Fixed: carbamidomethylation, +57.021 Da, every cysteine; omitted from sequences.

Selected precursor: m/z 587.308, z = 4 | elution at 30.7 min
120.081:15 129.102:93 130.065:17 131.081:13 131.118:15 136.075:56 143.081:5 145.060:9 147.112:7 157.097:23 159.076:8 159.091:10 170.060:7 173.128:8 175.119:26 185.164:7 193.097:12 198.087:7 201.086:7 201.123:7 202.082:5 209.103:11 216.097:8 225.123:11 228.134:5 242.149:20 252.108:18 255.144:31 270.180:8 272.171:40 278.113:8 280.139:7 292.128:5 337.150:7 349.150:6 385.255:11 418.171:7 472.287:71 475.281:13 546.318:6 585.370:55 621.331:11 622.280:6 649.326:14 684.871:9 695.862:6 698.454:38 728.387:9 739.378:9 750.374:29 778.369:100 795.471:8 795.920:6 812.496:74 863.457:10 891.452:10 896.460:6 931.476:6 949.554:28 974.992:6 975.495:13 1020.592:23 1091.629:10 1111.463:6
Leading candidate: GVIQSAAELSGGYAAHNLLSLPR + a sodium ion in place of a proton (+21.982 Da) (site open), very likely
From protein: Nitrite oxidoreductase subunit C (nrxC, Q1PZD4) | Location: 207-229 | Protein's organism: Kuenenia stuttgartiensis | Precursor neutral mass: 2345.203 Da
Ions assigned: a(2) = 129.102; int. SA-CO = 131.081; Y immonium = 136.075; int. AA = 143.081; int. SG = 145.060; b(2) = 157.097; int. SA = 159.076; int. LS-CO = 173.128; y(1) = 175.119; int. QS-H2O = 198.087; int. LS = 201.123; int. SGG = 202.082; int. AH = 209.103; int. QS = 216.097; y(4)-NH3++ = 228.134; int. IQ = 242.149; int. HN = 252.108; y(2)-NH3 = 255.144; b(3) = 270.180; y(2) = 272.171; int. GGY = 278.113; int. AAH = 280.139; int. GYA = 292.128; int. GGYA = 349.150; y(3) = 385.255; y(4) = 472.287; y(8)++ = 475.281; y(10)++ = 546.318; y(5) = 585.370; y(13)++ = 684.871; y(6) = 698.454; y(14)++ = 728.387; a(8) = 750.374; b(8) = 778.369; y(7)-NH3 = 795.471; y(7) = 812.496; a(9) = 863.457; b(9) = 891.452; y(18)++ = 931.476; y(8) = 949.554; y(19)++ = 974.992; y(19)++ iso1 = 975.495; y(9) = 1020.592; y(10) = 1091.629

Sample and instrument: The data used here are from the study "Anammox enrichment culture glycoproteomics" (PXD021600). The study's record names Candidatus Kuenenia stuttgartensis and Candidatus Brocadia sapporoensis. Experimental condition: material: enrichment culture biomass. Digestion protease: trypsin. Note that the data were acquired on Q Exactive with HCD fragmentation.